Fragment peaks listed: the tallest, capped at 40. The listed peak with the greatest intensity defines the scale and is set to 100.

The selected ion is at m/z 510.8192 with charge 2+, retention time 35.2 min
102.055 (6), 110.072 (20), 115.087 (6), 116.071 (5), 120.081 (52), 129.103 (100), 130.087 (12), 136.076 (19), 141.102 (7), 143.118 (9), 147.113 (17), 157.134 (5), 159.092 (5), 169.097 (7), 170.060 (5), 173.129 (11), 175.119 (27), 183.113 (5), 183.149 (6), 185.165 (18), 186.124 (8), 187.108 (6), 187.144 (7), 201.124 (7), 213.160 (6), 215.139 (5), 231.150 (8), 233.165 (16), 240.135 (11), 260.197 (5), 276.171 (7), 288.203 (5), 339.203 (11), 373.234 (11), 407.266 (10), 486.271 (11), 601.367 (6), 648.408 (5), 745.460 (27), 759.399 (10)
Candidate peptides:
* KFPGAIFLK, 45%
* KFPAAVFLK, 40%
* something unlisted, 15%
Peak assignments for the leading candidate: y1 147.113, y2 260.197, y3 407.266, y6 648.408, y7 745.460, y7++ 373.234, b2 276.171, y1-H2O 129.103, y1-NH3 130.087, PGAI internal 339.203, PGAIF internal 486.271, Imm-F 120.081

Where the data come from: Conditions of this sample: material: painting ground layer (canvas). The digesting enzyme was trypsin. The peptide ions were fragmented by HCD; the mass spectrometer was Q Exactive HF.